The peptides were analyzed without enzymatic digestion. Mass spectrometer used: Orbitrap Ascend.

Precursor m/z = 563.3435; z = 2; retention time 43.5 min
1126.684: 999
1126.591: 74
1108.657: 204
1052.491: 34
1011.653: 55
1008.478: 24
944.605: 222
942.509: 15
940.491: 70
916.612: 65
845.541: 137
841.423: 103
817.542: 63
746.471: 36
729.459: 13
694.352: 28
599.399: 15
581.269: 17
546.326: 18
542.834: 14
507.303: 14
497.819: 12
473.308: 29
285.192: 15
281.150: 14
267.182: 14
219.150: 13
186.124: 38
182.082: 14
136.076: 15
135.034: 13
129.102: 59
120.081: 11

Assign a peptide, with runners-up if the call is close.
RKVSKFVVY - near certain

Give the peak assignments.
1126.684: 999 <none>
1126.591: 74 <none>
1108.657: 204 <none>
1052.491: 34 <none>
1011.653: 55 <none>
1008.478: 24 <none>
944.605: 222 <b8>
942.509: 15 <none>
940.491: 70 <none>
916.612: 65 <a8>
845.541: 137 <b7>
841.423: 103 <none>
817.542: 63 <a7>
746.471: 36 <b6>
729.459: 13 <none>
694.352: 28 <none>
599.399: 15 <b5>
581.269: 17 <none>
546.326: 18 <none>
542.834: 14 <none>
507.303: 14 <none>
497.819: 12 <none>
473.308: 29 <none>
285.192: 15 <none>
281.150: 14 <y2>
267.182: 14 <none>
219.150: 13 <none>
186.124: 38 <none>
182.082: 14 <y1>
136.076: 15 <imm Y>
135.034: 13 <none>
129.102: 59 <none>
120.081: 11 <imm F>
Probably mixed in: GKVFIQRDY (2+), giving b2 186.124, b3 285.192, y4 581.269, y5 694.352, y6 841.423, y7 940.491